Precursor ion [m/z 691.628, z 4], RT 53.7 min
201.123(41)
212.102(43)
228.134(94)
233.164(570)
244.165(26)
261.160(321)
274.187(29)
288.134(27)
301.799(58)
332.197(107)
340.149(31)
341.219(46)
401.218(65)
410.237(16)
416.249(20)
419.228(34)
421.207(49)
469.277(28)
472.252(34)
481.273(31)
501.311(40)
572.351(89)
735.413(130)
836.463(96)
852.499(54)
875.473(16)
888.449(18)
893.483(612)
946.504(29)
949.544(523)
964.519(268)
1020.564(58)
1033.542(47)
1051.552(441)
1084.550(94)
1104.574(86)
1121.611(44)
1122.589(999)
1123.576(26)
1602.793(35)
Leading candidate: VQLLSSATSTAEAQAALTAPPSAKPQPK
Est. probability: 90%
Mods: none
Molecular formula: C120H203N33O41
Calculated monoisotopic mass: 2762.4814 Da
Source protein: BAR domain-containing protein (SMACR_12585, A0A8S9A0N5)
Position in protein: 96-123
Neutral mass: 2762.483 Da
Residues whose order the peaks leave open: V1-Q2, L4-A19, P21-K24, P25-Q26, P27-K28
Matched peaks: 228.134 b2, 244.165 y2, 341.219 b3, 469.277 y4, 852.499 y8, 949.544 y9
Apparently also in the isolation window: FIASAGTYANLVR [z=2] - 261.160 b2, 274.187 y2, 332.197 b3, 419.228 b4, 501.311 y4, 572.351 y5, 735.413 y6, 836.463 y7, 893.483 y8, 964.519 y9, 1051.552 y10, 1122.589 y11

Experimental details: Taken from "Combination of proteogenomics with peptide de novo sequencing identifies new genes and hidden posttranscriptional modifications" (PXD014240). The analysed material came from Sordaria macrospora. Sample details: strain: R19027 (wild type); genotype: wild type; genome: PRJNA391581; material: mycelium; time: 7 days; medium: BMM liquid medium; method: trypsin digestion, pH 8. Cleavage enzyme: trypsin.